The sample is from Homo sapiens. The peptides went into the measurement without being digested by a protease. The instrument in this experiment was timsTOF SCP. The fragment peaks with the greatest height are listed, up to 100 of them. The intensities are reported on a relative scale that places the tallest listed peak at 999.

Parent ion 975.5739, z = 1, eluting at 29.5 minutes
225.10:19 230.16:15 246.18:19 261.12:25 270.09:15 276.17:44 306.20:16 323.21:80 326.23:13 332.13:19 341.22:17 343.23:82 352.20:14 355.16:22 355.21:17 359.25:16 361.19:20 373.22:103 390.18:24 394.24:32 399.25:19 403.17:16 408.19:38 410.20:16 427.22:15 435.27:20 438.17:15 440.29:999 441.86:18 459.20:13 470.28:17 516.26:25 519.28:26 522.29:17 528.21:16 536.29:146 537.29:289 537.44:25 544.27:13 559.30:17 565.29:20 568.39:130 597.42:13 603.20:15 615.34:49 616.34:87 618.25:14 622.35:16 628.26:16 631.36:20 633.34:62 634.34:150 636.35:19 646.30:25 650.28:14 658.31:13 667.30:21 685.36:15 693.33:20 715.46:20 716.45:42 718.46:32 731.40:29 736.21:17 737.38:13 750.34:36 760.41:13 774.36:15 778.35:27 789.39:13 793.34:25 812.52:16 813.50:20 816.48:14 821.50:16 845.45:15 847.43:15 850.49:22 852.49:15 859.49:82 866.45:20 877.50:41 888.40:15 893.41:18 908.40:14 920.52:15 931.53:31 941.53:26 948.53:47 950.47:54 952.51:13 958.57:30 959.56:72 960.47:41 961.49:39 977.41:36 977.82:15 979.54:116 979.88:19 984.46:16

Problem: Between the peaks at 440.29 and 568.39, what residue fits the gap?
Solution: The gap amounts to 128.10; the matching residue is lysine (K) at residue mass 128.09.

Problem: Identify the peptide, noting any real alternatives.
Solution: YPFKPPKV (near certain)

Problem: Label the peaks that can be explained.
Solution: y2 +KV (246.18), y3 +P (343.23), y4 +P (440.29), y5 +K (568.39), y6 +F (715.46), b2 +YP (261.12), b3 +F (408.19), b4 +K (536.29), b5 +P (633.34), b5-H2O (615.34), internal-FK (276.17), internal-KPP (323.21), internal-PFK (373.22), internal-PFKP (470.28)

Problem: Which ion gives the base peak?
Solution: Peak m/z 440.29 -> y4: the last 4 residues (PPKV), charge 1+.

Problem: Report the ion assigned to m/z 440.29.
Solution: Identity of m/z 440.29: y4 - the last 4 residues (PPKV), charge 1+.

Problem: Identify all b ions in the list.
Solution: b2, b3, b4 and b5.